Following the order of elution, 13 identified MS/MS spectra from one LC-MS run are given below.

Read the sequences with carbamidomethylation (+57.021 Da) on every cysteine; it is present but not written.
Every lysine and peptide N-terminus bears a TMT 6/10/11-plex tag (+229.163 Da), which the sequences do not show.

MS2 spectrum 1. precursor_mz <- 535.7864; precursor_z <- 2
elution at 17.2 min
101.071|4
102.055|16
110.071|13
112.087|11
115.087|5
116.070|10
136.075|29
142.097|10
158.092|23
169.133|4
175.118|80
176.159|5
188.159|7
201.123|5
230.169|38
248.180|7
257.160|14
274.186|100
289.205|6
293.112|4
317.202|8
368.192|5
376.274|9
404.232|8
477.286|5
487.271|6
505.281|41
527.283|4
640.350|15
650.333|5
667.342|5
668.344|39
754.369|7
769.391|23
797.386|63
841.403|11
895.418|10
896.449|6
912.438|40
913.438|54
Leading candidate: SSTYEVR - near certain, 99%
Identified fragments:
102.055 imm E
112.087 imm R-NH3
136.075 imm Y
158.092 y_1-NH3
175.118 y_1
230.169 tag ion
257.160 y_2-NH3
274.186 y_2
289.205 a_1
293.112 internal YE
317.202 b_1
404.232 b_2
477.286 a_3
487.271 b_3-H2O
505.281 b_3
640.350 a_4
650.333 b_4-H2O
667.342 y_5
668.344 b_4
754.369 y_6
769.391 a_5
797.386 b_5
896.449 b_6

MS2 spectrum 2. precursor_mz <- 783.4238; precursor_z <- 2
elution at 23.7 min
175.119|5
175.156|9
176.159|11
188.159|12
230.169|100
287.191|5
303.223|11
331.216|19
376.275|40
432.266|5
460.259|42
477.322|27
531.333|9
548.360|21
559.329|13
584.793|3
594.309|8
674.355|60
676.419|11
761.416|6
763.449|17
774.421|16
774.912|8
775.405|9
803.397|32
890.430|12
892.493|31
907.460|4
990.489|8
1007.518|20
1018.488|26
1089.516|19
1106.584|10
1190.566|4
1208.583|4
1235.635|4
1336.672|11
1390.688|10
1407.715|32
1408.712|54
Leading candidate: TEVDESQATK - near certain, 99%
Identified fragments:
230.169 tag ion
303.223 a_1
331.216 b_1
376.275 y_1
432.266 a_2
460.259 b_2
477.322 y_2
531.333 a_3
548.360 y_3
559.329 b_3
674.355 b_4
676.419 y_4
763.449 y_5
774.421 p-H2O++
774.912 p-NH3++
775.405 a_5
803.397 b_5
890.430 b_6
892.493 y_6
990.489 y_7-NH3
1007.518 y_7
1018.488 b_7
1089.516 b_8
1106.584 y_8
1190.566 b_9
1235.635 y_9

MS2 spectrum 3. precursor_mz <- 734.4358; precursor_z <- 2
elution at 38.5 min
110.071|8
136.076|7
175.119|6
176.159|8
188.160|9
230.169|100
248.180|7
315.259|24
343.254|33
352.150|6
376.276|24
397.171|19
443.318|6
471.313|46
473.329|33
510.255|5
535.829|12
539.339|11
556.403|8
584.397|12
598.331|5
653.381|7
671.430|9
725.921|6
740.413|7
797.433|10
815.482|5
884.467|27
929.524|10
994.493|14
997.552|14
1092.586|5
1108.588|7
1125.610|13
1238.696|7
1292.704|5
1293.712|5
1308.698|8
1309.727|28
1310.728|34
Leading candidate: IQISGSNYK - near certain, 99%
Identified fragments:
136.076 imm Y
230.169 tag ion
315.259 a_1
343.254 b_1
376.276 y_1
443.318 a_2
471.313 b_2
539.339 y_2
556.403 a_3
584.397 b_3
653.381 y_3
671.430 b_4
725.921 p-NH3++
740.413 y_4
797.433 y_5
815.482 b_6
884.467 y_6
929.524 b_7
997.552 y_7
1092.586 b_8
1108.588 y_8-NH3
1125.610 y_8

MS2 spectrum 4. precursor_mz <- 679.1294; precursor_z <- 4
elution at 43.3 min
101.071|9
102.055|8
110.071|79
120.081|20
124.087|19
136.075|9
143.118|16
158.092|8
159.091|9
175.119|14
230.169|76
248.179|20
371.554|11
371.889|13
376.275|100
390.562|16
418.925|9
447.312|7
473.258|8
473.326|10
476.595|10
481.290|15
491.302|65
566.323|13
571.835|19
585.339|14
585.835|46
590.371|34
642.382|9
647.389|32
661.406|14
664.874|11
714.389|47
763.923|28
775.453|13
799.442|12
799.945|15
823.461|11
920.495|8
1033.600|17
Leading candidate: IHQNTPLHWAVAAGNVNAVDK - near certain, 99%
Identified fragments:
101.071 imm Q
110.071 imm H
159.091 imm W
230.169 tag ion
376.275 y_1
476.595 b_10+++
491.302 y_2
585.835 b_8++
590.371 y_3
661.406 y_4
714.389 b_10++
763.923 b_11++
775.453 y_5
799.442 b_12++
799.945 b_12++ iso1
823.461 b_5
920.495 b_15++
1033.600 b_7

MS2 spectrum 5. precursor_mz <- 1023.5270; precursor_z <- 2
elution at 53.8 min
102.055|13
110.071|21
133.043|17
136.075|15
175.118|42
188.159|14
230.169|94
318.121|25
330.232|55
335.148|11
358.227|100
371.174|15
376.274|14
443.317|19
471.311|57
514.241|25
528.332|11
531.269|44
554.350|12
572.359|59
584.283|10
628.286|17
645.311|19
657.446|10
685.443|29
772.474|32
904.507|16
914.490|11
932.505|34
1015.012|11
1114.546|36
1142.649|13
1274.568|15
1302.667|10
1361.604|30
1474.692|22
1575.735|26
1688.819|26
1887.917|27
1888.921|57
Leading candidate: QLTLSCPLCVNPVCR - near certain, 99%
Identified fragments:
133.043 imm C(cam)
175.118 y_1
230.169 tag ion
318.121 y_2-NH3
330.232 a_1
335.148 y_2
358.227 b_1
371.174 internal CPL
443.317 a_2
471.311 b_2
514.241 y_4-NH3
531.269 y_4
554.350 b_3-H2O
572.359 b_3
584.283 internal PLCVN
628.286 y_5-NH3
645.311 y_5
657.446 a_4
685.443 b_4
772.474 b_5
904.507 a_6
914.490 b_6-H2O
932.505 b_6
1015.012 p-NH3++
1114.546 y_9
1142.649 b_8
1274.568 y_10
1302.667 b_9
1361.604 y_11
1474.692 y_12
1575.735 y_13
1688.819 y_14

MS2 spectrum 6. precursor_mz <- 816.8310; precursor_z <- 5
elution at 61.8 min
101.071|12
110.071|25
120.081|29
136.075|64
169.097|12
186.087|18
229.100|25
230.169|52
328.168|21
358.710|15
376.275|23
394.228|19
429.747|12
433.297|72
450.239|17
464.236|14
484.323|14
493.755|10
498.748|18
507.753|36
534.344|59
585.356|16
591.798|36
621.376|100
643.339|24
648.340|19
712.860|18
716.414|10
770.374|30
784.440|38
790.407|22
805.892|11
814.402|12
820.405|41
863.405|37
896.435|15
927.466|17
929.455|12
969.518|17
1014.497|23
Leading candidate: FHEFHSPALEDADFDNKPMVLLVGQYSTGK - near certain, 99%
Identified fragments:
101.071 imm Q
110.071 imm H
120.081 imm F
136.075 imm Y
169.097 internal PA
186.087 internal GQ
229.100 internal PM
230.169 tag ion
328.168 internal PMV
376.275 y_1
433.297 y_2
464.236 b_5++
498.748 b_6-H2O++
507.753 b_6++
534.344 y_3
591.798 b_8++
621.376 y_4
643.339 b_3
648.340 b_9++
712.860 b_10++
770.374 b_11++
784.440 y_5
790.407 b_4
805.892 b_12++
820.405 b_17+++
863.405 b_13++
896.435 b_19+++
927.466 b_5
929.455 b_20+++
969.518 y_7
1014.497 b_6

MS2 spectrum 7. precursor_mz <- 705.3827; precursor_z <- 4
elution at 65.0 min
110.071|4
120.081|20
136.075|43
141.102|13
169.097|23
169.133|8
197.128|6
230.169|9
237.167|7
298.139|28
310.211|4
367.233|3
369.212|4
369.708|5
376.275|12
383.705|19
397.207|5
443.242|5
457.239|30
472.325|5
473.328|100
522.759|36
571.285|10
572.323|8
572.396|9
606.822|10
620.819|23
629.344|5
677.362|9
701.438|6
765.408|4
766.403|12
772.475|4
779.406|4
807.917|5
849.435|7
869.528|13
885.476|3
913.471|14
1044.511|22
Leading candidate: LNDGHFMPVLGFGTYAPAEVPK - near certain, 99%
Identified fragments:
110.071 imm H
120.081 imm F
136.075 imm Y
141.102 internal AP-CO
169.097 internal AP
169.133 internal PV-CO
197.128 internal PV
230.169 tag ion
237.167 y_2++
298.139 internal PAE
310.211 internal PVL
367.233 internal PVLG
376.275 y_1
383.705 b_5++
397.207 internal PAEV
457.239 b_6++
473.328 y_2
522.759 b_7++
571.285 b_8++
572.323 b_3
572.396 y_3
620.819 b_9++
629.344 b_4
677.362 b_10++
701.438 y_4
766.403 b_5
772.475 y_5
779.406 b_12++
807.917 b_13++
849.435 b_14-H2O++
869.528 y_6
885.476 a_6
913.471 b_6
1044.511 b_7

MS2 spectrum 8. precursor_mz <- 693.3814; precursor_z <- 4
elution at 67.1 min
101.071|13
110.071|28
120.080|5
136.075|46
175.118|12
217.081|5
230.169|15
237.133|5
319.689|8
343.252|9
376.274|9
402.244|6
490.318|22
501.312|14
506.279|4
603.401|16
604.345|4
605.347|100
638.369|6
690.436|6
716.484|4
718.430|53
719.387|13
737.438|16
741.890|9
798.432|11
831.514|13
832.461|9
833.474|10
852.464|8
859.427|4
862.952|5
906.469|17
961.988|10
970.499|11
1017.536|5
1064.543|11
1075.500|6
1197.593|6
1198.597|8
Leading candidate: LFDLIQSELYVRPDDVHVNIR - near certain, 99%
Identified fragments:
101.071 imm Q
110.071 imm H
120.080 imm F
136.075 imm Y
175.118 y_1
217.081 internal SE
230.169 tag ion
237.133 internal VH
319.689 y_5++
343.252 b_1
402.244 y_3
490.318 b_2
501.312 y_4
605.347 b_3
638.369 y_5
690.436 a_4
718.430 b_4
737.438 y_6
741.890 y_12++
798.432 y_13++
831.514 b_5
852.464 y_7
862.952 y_14++
906.469 y_15++
961.988 y_16-NH3++
970.499 y_16++
1017.536 b_15++
1064.543 y_9

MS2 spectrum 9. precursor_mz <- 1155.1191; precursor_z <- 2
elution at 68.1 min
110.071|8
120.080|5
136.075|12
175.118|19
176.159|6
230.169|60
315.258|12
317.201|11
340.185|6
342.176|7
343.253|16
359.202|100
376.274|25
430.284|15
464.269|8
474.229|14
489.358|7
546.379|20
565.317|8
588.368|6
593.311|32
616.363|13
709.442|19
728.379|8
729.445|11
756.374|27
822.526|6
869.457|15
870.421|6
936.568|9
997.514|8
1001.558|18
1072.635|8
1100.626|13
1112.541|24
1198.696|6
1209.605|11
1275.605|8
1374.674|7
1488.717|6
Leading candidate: ISWLTNGVPIEIAPDDPSR - near certain, 99%
Identified fragments:
175.118 y_1
230.169 tag ion
315.258 a_1
340.185 internal PIE
342.176 y_3-NH3
343.253 b_1
359.202 y_3
430.284 b_2
474.229 y_4
588.368 a_3
616.363 b_3
729.445 b_4
870.421 y_8
1001.558 b_7
1072.635 a_8
1100.626 b_8
1209.605 y_11

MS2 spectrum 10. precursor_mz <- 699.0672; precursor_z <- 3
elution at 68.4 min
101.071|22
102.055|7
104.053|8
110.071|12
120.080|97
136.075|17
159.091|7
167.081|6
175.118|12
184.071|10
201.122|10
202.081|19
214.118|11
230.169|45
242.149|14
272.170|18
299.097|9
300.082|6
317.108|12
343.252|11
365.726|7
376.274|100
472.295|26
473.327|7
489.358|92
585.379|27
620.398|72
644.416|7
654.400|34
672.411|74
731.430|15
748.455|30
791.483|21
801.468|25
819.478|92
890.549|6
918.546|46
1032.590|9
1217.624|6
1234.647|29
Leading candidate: LELSFVNSDLQMLK - near certain, 99%
Identified fragments:
101.071 imm Q
102.055 imm E
104.053 imm M
120.080 imm F
184.071 internal NS-H2O
201.122 internal LS
202.081 internal NS
214.118 internal VN
230.169 tag ion
242.149 internal LQ
299.097 internal NSD-H2O
317.108 internal NSD
343.252 b_1
376.274 y_1
472.295 b_2
489.358 y_2
585.379 b_3
620.398 y_3
644.416 a_4
654.400 b_4-H2O
672.411 b_4
731.430 y_4-NH3
748.455 y_4
791.483 a_5
801.468 b_5-H2O
819.478 b_5
890.549 a_6
918.546 b_6
1032.590 b_7
1217.624 b_9-NH3
1234.647 b_9

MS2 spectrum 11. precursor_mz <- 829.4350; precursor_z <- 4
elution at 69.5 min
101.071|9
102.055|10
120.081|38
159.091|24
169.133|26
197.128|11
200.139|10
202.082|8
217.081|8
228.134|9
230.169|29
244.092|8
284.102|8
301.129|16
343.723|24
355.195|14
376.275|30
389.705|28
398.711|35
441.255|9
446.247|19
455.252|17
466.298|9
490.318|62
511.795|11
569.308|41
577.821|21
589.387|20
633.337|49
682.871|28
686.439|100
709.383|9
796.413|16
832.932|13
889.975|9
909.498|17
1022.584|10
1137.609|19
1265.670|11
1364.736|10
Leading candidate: VHNESILDQVWNIFSEASNSEPVNK - near certain, 99%
Identified fragments:
101.071 imm Q
102.055 imm E
120.081 imm F
159.091 imm W
169.133 internal PV-CO
197.128 internal PV
200.139 internal QV-CO
202.082 internal SN
217.081 internal ES
228.134 internal QV
230.169 tag ion
244.092 internal NE
301.129 internal WN
343.723 y_4++
355.195 b_4++
376.275 y_1
389.705 b_5-H2O++
398.711 b_5++
446.247 b_6-H2O++
455.252 b_6++
466.298 b_2
490.318 y_2
511.795 b_7++
569.308 b_8++
589.387 y_3
633.337 b_9++
682.871 b_10++
686.439 y_4
709.383 b_4
796.413 b_5
832.932 b_12++
909.498 b_6
1022.584 b_7
1137.609 b_8
1265.670 b_9
1364.736 b_10

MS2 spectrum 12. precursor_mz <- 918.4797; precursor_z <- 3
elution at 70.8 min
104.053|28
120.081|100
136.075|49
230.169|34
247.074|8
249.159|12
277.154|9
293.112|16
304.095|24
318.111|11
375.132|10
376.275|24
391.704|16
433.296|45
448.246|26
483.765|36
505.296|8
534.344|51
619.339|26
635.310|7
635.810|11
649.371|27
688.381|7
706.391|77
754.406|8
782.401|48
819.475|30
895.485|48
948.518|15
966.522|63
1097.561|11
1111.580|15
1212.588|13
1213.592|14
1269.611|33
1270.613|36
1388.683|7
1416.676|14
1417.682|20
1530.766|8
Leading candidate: FQNYLAMDGFLLYELGDTGK - near certain, 99%
Identified fragments:
104.053 imm M
120.081 imm F
136.075 imm Y
230.169 tag ion
247.074 internal MD
249.159 internal YL-CO
277.154 internal YL
293.112 internal YE
304.095 internal MDG
318.111 internal AMD
375.132 internal AMDG
376.275 y_1
433.296 y_2
505.296 b_2
534.344 y_3
619.339 b_3
649.371 y_4
688.381 y_5-H2O
706.391 y_5
754.406 a_4
782.401 b_4
819.475 y_6
895.485 b_5
948.518 y_7
966.522 b_6
1097.561 b_7
1111.580 y_8
1212.588 b_8
1213.592 b_8 iso1
1269.611 b_9
1270.613 b_9 iso1
1388.683 a_10
1416.676 b_10
1417.682 b_10 iso1

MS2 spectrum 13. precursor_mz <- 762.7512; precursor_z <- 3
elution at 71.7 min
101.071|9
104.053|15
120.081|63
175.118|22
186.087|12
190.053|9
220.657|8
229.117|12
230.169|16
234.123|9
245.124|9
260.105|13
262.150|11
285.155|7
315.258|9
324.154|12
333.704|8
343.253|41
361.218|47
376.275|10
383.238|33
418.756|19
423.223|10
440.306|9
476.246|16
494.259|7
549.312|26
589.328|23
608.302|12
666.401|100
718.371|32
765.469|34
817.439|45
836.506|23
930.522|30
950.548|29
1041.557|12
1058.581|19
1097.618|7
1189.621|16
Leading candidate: LPPEVANFMQLVELDVSR - near certain, 99%
Identified fragments:
101.071 imm Q
104.053 imm M
120.081 imm F
175.118 y_1
186.087 internal AN
229.117 internal EV
230.169 tag ion
245.124 y_2-NH3
260.105 internal MQ
262.150 y_2
285.155 internal VAN
315.258 a_1
324.154 internal PPE
343.253 b_1
361.218 y_3
423.223 internal PPEV
440.306 b_2
476.246 y_4
494.259 internal PPEVA
589.328 y_5
608.302 internal PPEVAN
666.401 b_4
718.371 y_6
765.469 b_5
817.439 y_7
836.506 b_6
930.522 y_8
950.548 b_7
1041.557 y_9-NH3
1058.581 y_9
1097.618 b_8
1189.621 y_10

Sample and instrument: The sample material stems from Homo sapiens. Sample details: strain: A549; material: cells; time: 3 days after transfection; medium: DMEM with 10% fetal calf serum; mixed conditions: siControl and siKMT9alpha knock-down, 4 replicates each. Proteolysis was carried out with trypsin. Spectra from Q Exactive, fragmentation method HCD.